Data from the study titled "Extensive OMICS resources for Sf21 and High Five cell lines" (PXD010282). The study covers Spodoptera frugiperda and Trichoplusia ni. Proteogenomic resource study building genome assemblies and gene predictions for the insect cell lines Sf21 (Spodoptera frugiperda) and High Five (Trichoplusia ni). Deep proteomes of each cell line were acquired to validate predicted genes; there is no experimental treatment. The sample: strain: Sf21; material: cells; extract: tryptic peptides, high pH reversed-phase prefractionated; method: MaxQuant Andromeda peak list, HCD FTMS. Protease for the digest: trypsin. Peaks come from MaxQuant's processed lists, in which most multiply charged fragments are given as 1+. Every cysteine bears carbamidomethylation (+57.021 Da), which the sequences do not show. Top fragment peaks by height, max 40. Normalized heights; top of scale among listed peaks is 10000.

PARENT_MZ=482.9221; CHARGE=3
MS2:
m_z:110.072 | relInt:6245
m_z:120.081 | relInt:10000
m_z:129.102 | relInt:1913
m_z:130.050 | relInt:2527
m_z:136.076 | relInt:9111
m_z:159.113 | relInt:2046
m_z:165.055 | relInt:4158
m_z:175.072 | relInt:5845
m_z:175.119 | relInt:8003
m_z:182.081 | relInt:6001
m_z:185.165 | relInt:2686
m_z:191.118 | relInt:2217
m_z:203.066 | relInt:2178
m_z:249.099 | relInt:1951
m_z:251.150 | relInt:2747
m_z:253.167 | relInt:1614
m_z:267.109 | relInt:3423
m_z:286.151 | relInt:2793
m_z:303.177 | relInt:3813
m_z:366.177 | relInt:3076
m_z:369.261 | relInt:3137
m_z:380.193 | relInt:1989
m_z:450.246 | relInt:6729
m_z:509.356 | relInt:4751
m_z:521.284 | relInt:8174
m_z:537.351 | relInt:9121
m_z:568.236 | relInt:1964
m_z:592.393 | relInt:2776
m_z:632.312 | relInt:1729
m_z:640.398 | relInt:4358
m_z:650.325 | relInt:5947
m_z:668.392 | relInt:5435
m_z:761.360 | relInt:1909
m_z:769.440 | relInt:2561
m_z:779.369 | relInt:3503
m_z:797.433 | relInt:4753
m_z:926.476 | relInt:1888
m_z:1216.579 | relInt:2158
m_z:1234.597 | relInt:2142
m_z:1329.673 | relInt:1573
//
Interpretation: VLRPAMEEAFQR
ID confidence: near certain, 99%
Calculated monoisotopic mass: 1445.7449 Da
Precursor mass error: -0.3 ppm
Explained intensity: 61%
Source protein: Uncharacterized protein LOC118274605 (LOC118274605, A0A9R0EP52)
Assigned peaks: y1 +R at 175.119, y2 +Q at 303.177, y3 +F at 450.246, y4 +A at 521.284, y5 +E at 650.325, y6 +E at 779.369, y10 at 1234.597, b3 +VLR at 369.261, b5 +PA at 537.351, b6 +M at 668.392, b7 +E at 797.433, b8 +E at 926.476, y2-17 at 286.151, y5-18 at 632.312, y6-18 at 761.360, y10-18 at 1216.579, y11-18 at 1329.673, a2 at 185.165, a5 at 509.356, a6 at 640.398, a7 at 769.440, imm(F) at 120.081